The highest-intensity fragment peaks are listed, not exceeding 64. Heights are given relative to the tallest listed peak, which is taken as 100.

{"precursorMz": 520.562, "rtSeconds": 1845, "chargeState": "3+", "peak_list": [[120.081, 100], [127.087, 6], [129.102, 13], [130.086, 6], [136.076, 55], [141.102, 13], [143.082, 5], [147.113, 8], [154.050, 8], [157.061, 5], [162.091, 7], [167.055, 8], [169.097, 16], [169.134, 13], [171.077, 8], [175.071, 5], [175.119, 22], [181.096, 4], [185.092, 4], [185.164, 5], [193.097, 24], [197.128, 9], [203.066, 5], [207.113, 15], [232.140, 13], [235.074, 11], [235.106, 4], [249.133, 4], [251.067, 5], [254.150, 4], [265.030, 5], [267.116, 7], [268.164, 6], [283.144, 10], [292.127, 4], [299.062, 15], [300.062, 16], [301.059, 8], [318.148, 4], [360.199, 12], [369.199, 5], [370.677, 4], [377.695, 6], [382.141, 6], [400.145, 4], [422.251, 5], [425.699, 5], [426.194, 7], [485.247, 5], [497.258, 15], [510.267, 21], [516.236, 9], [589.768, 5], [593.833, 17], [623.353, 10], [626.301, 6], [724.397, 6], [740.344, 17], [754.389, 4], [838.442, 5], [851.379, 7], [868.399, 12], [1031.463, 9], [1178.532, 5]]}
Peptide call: FSM[Oxidation]FYQNEHQGR (0.99)
Chemical formula: C68H94N20O21S; Intensity explained: 51%; Backbone bonds with an ion: 10 of 11; Order taken from the database: F1-S2
Fragment annotation: 120.08 -> imm. F; 136.08 -> imm. Y; 175.12 -> y1; 207.11 -> a2; 232.14 -> y2; 235.07 -> internal SM[Oxidation]; 235.11 -> b2; 249.13 -> y4++; 292.13 -> internal YQ; 360.20 -> y3; 370.68 -> y6++; 382.14 -> b3; 425.70 -> y7-H2O++; 426.19 -> y7-NH3++; 497.26 -> y4; 516.24 -> y8++; 589.77 -> y9++; 626.30 -> y5; 740.34 -> y6; 851.38 -> y7-NH3; 868.40 -> y7; 1031.46 -> y8; 1178.53 -> y9

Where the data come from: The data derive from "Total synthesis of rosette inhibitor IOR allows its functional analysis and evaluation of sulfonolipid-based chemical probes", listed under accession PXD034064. Enzyme: trypsin.